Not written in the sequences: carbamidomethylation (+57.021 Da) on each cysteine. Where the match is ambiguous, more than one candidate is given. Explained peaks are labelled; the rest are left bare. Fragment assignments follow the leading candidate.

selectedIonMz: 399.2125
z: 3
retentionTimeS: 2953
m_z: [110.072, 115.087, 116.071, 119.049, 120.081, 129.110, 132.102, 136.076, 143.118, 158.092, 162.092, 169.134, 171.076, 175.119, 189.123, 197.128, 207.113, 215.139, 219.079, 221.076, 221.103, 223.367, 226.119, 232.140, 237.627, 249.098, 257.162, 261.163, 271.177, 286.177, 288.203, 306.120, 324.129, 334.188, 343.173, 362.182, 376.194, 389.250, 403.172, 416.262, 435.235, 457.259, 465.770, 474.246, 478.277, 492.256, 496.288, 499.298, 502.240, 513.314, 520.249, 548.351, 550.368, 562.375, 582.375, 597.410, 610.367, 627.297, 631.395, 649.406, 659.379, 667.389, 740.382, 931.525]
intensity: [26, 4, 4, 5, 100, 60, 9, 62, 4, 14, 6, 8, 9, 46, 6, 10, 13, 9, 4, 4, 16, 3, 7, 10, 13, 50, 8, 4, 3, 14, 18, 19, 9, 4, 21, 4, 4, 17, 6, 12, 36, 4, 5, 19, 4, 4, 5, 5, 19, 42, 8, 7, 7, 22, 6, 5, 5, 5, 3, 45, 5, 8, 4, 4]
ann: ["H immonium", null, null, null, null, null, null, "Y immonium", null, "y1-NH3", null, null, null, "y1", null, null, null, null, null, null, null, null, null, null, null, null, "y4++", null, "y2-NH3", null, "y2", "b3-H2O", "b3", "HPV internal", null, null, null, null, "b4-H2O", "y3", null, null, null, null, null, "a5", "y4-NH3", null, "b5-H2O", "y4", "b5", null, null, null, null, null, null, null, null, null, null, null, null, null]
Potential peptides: {"EGHPVYPQLR": "99%"}
Modifications: none | Calculated monoisotopic mass: 1194.6146 Da | Precursor mass error: +0.9 ppm | Cleavages seen: 6 of 9 | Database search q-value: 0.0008 | Protein's organism: Homo sapiens | Observed mass: 1194.616 Da

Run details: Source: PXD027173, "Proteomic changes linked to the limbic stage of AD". Sample origin: Homo sapiens. The sample: material: brain tissue, entorhinal cortex; clinical group: Alzheimer's disease (Braak stage III-IV); extract: NAS-d3 chemical acetylation, unenriched peptides (global proteome and acetylome). Digestion was done with trypsin. These are HCD spectra acquired on Q Exactive HF.